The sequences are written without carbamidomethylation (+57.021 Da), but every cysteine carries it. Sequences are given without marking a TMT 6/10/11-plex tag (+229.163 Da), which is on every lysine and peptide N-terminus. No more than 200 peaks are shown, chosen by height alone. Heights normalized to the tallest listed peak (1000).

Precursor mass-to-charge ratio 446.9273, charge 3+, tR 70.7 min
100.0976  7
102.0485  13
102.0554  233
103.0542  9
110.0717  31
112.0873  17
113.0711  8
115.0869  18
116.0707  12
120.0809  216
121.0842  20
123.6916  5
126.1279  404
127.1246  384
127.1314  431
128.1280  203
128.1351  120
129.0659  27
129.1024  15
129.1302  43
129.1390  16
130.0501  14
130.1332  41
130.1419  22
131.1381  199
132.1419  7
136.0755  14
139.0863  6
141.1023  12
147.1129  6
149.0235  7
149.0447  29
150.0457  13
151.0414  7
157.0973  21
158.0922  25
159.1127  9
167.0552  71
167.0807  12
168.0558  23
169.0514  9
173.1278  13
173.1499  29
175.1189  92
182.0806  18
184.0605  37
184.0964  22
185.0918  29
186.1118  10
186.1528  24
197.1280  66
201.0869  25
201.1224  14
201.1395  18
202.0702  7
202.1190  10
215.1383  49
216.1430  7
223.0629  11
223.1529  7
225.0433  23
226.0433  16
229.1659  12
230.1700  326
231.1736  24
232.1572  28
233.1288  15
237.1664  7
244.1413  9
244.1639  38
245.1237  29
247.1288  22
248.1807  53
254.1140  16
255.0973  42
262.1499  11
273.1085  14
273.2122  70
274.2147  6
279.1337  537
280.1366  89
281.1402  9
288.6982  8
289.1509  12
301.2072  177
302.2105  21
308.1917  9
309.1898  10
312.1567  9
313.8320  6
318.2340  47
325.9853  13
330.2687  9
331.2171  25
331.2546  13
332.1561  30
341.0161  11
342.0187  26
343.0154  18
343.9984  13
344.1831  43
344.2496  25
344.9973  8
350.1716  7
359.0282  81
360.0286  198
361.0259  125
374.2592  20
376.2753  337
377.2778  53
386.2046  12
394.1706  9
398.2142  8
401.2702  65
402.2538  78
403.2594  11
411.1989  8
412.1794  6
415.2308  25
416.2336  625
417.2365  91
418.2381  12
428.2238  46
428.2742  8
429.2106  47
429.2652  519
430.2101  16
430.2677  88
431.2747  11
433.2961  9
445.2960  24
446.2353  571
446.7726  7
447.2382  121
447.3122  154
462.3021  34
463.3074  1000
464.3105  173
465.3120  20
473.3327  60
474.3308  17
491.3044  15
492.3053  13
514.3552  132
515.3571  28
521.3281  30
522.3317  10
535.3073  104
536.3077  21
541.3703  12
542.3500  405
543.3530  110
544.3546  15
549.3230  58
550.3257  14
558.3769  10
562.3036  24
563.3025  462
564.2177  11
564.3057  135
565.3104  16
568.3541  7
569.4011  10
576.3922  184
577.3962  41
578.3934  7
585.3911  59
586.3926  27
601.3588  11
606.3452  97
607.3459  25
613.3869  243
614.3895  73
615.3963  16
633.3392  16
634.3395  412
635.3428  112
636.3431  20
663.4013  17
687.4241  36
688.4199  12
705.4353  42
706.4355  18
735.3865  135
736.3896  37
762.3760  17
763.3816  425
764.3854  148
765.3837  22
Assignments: {"376.2753": "y1", "463.3074": "y2", "232.1572": "y2++", "576.3922": "y3", "288.6982": "y3++", "705.4353": "y4", "301.2072": "b1", "416.2336": "b2", "563.3025": "b3", "634.3395": "b4", "763.3816": "b5", "445.2960": "y2-H2O", "223.1529": "y2-H2O++", "558.3769": "y3-H2O", "687.4241": "y4-H2O", "273.2122": "a1", "535.3073": "a3", "606.3452": "a4", "735.3865": "a5", "173.1278": "int IS-CO", "201.0869": "int AE", "201.1224": "int IS", "102.0554": "imm(E)", "120.0809": "imm(F)", "230.1700": "cleaved tag", "126.1279": "reporter", "127.1246": "reporter", "127.1314": "reporter", "128.1280": "reporter", "128.1351": "reporter", "129.1302": "reporter", "129.1390": "reporter", "130.1332": "reporter", "130.1419": "reporter", "131.1381": "reporter", "121.0842": "imm(F) isotope", "132.1419": "reporter isotope", "231.1736": "cleaved tag isotope", "274.2147": "a1 isotope", "302.2105": "b1 isotope", "377.2778": "y1 isotope", "417.2365": "b2 isotope", "418.2381": "b2 2nd isotope", "464.3105": "y2 isotope", "465.3120": "y2 2nd isotope", "536.3077": "a3 isotope", "564.3057": "b3 isotope", "565.3104": "b3 2nd isotope", "577.3962": "y3 isotope", "607.3459": "a4 isotope", "635.3428": "b4 isotope", "636.3431": "b4 2nd isotope", "706.4355": "y4 isotope", "736.3896": "a5 isotope", "764.3854": "b5 isotope", "765.3837": "b5 2nd isotope"}
Proposed peptides:
1) ADFAEISK (prob. 99%)
PTMs: only the fixed ones | Chemical formula: C55[13C]8H101N11[15N]2O18 | Cleavages seen: 7 of 7 | Protein's organism: Canis lupus | Precursor neutral mass: 1337.760 Da

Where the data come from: Origin (species): Canis lupus familiaris. The sample: material: cerebrospinal fluid; multiplexed groups: intervertebral disc herniation and healthy control, with pooled internal standard. Proteolysis was carried out with trypsin. Instrument used: Q Exactive Plus.